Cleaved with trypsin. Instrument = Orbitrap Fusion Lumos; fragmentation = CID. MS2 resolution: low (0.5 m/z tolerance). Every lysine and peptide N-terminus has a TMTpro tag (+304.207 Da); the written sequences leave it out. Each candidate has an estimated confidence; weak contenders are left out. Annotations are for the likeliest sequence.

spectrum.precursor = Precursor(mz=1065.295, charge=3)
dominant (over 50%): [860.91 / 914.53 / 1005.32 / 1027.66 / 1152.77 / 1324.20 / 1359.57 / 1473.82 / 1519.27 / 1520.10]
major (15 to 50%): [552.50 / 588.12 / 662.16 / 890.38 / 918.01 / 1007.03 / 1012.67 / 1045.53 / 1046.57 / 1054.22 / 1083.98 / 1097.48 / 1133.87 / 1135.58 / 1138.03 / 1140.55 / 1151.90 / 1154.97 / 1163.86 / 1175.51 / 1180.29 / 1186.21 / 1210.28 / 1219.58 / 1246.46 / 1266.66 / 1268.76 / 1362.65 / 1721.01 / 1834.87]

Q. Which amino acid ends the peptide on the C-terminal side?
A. K = lysine.

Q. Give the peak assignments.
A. 914.53: y5, 1359.57: b10, 1027.66: y6 or b16++, 1005.32: b6, 1324.20: y21++ or b21++, 1473.82: b11, 860.91: y12++, 1152.77: y18++, 1266.66: y20++, 662.16: b3, 1210.28: y19++, 1268.76: y8, 1083.98: b17++, 1045.53: y16++, 1175.51: b8, 918.01: y13++, 1140.55: y7 or b18++, 1834.87: y13, 890.38: b5, 1721.01: y12, 1180.29: b19-H2O++, 1246.46: b9

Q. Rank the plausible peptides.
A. EIDIDDVAAINPELLQLLPLRPK
Confidence in the match: secure

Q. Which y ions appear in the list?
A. y5, y8, y12, y13, y16, y18, y19 and y20.

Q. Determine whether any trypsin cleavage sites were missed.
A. Zero.

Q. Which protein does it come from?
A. Kinesin-like protein KIF2C (Kif2c, Q922S8), residues 52 to 74.

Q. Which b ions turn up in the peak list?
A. b3, b5, b6, b8, b9, b10, b11 and b17.